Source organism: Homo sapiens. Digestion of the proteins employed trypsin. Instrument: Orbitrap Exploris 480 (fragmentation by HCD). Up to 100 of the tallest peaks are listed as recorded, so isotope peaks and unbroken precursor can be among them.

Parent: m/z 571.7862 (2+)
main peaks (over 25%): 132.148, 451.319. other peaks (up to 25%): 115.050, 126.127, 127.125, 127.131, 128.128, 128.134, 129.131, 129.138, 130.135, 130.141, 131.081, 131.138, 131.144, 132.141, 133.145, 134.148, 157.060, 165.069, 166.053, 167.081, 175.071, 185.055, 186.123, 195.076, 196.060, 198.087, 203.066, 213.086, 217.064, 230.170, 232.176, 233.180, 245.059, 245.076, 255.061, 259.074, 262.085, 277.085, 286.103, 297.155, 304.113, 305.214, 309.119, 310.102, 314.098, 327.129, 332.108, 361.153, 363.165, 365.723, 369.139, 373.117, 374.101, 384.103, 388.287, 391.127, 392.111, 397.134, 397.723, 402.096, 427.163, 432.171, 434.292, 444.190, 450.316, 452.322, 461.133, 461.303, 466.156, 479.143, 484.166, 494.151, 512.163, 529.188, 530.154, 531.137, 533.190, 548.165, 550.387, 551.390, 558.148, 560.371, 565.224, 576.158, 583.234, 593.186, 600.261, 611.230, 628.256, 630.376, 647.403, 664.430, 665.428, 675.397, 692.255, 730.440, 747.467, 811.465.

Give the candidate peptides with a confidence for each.
SDEM[Oxidation]NVK[TMTpro]
How sure: 0.98

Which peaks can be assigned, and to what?
451.319 (y1) | 550.387 (y2) | 664.430 (y3) | 811.465 (y4) | 203.066 (b2) | 332.108 (b3) | 479.143 (b4) | 593.186 (b5) | 692.255 (b6) | 434.292 (y1-NH3) | 647.403 (y3-NH3) | 747.467 (y4-CH4SO) | 397.723 (y4-NH3 2+) | 185.055 (b2-H2O) | 314.098 (b3-H2O) | 461.133 (b4-H2O) | 529.188 (b5-CH4SO) | 576.158 (b5-NH3) | 628.256 (b6-CH4SO) | 175.071 (a2) | 304.113 (a3) | 245.076 (int DE) | 259.074 (int EM[Oxidation]-H2O) | 262.085 (int M[Oxidation]N) | 277.085 (int EM[Oxidation]) | 361.153 (int M[Oxidation]NV) | 373.117 (int EM[Oxidation]N-H2O) | 374.101 (int DEM[Oxidation]-H2O) | 391.127 (int EM[Oxidation]N) | 392.111 (int DEM[Oxidation]) | 305.214 (cleaved tag) | 126.127 (tag reporter) | 127.125 (tag reporter) | 127.131 (tag reporter) | 128.128 (tag reporter) | 128.134 (tag reporter) | 129.131 (tag reporter) | 129.138 (tag reporter) | 130.135 (tag reporter) | 130.141 (tag reporter) | 131.138 (tag reporter) | 131.144 (tag reporter) | 132.141 (tag reporter) | 132.148 (tag reporter) | 133.145 (tag reporter) | 134.148 (tag reporter) | 452.322 (y1 M+1) | 551.390 (y2 M+1) | 665.428 (y3 M+1)

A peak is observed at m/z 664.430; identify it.
Peak at m/z 664.430, assigned y3: the last 3 residues (NVK), charge 1+.

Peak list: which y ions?
y1, y2, y3 and y4.

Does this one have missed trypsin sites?
No, none.